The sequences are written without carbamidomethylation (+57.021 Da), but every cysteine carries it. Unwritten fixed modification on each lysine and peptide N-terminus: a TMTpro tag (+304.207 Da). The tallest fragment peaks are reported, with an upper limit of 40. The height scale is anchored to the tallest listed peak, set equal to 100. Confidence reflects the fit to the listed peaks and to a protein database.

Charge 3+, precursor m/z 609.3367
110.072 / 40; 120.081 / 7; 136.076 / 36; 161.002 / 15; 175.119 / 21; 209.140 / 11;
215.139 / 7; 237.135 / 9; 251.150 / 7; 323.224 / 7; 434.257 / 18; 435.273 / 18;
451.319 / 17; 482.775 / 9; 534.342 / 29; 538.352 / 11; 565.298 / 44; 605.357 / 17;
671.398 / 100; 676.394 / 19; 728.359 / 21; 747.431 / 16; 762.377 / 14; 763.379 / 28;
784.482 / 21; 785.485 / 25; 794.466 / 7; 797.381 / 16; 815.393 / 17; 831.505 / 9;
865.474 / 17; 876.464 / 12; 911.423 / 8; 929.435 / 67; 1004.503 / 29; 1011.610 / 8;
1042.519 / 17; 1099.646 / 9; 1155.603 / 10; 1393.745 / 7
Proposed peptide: EMYSNIIHVFIR - firm
Chemical formula: C78[13C]7H133N19[15N]2O21S
Monoisotopic mass: 1824.9881 Da
Precursor error: +0.1 ppm
Intensity explained: 66%
Bonds covered: 10 of 11
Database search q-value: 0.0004
From protein: Mitochondrial coenzyme A transporter SLC25A42 (SLC25A42, A0A9F5IGT3)
Residues: 169-180
Species: Python bivittatus
Observed mass: 1824.988 Da
Stretches of unproven order: F10-I11
Explained peaks: 110.072 imm. H, 120.081 imm. F, 136.076 imm. Y, 175.119 y1, 209.140 internal HV-28, 237.135 internal HV, 251.150 internal IH, 434.257 b1, 435.273 y3, 534.342 y4, 565.298 b2, 671.398 y5, 728.359 b3, 784.482 y6, 797.381 b4-18, 815.393 b4, 911.423 b5-18, 929.435 b5, 1011.610 y8, 1042.519 b6, 1155.603 b7

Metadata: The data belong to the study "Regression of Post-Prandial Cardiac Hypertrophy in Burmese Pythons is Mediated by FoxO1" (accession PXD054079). Origin (species): Python bivittatus. Recorded for this sample: material: heart ventricle tissue; mixed: pooled feeding timepoints (TMT multiplex). Proteolysis: trypsin. The peptides were measured on Q Exactive HF-X. Processing: isotope clusters collapsed and converted to charge 1; other peaks left as measured.